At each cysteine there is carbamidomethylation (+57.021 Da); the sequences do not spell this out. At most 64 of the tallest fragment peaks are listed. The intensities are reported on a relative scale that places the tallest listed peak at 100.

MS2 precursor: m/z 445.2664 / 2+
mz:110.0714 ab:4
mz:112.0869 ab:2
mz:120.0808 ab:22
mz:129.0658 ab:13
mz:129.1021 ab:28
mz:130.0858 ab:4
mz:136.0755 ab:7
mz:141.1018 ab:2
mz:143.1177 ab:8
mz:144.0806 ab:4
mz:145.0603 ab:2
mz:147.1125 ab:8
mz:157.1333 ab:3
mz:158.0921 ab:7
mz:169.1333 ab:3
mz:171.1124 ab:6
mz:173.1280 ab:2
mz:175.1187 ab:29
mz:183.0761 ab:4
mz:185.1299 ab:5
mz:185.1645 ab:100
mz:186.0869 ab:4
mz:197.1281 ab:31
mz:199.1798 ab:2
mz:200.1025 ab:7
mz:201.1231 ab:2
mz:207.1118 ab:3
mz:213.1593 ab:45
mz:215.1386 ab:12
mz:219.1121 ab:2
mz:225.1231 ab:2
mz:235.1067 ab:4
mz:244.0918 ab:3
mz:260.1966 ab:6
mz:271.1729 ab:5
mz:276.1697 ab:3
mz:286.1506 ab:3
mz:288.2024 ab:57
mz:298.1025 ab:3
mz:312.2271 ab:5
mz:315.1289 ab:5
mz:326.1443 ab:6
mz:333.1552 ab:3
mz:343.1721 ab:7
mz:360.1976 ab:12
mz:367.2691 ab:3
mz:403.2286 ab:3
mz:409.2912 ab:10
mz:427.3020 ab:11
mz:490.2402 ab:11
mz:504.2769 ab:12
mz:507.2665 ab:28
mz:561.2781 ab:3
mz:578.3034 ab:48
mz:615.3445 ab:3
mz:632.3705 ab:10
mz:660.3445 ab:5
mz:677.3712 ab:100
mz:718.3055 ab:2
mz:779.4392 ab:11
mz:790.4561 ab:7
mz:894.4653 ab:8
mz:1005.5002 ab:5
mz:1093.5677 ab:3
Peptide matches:
1. VIVAFGQR [secure, 99%]
Calculated monoisotopic mass: 888.5181 Da | Error: +0.1 ppm | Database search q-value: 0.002 | Measured neutral mass: 888.518 Da
Ions assigned: imm(R-NH3) = 112.0869, imm(F) = 120.0808, VA-CO internal = 143.1177, y1-NH3 = 158.0921, VA internal = 171.1124, y1 = 175.1187, a2 = 185.1645, GQ internal = 186.0869, b2 = 213.1593, AF internal = 219.1121, y2-NH3 = 286.1506, b3 = 312.2271, FGQ internal = 333.1552, y3-NH3 = 343.1721, y3 = 360.1976, y4-NH3 = 490.2402, y4 = 507.2665, y5-NH3 = 561.2781, y5 = 578.3034, y6-NH3 = 660.3445, y6 = 677.3712, y7 = 790.4561

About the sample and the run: Species listed for the study: Spodoptera frugiperda and Trichoplusia ni. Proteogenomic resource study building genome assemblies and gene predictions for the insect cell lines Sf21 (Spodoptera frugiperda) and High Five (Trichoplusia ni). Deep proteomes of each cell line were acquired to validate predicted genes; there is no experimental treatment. Proteolytic enzyme: trypsin. Processing: isotope clusters collapsed and converted to charge 1; other peaks left as measured.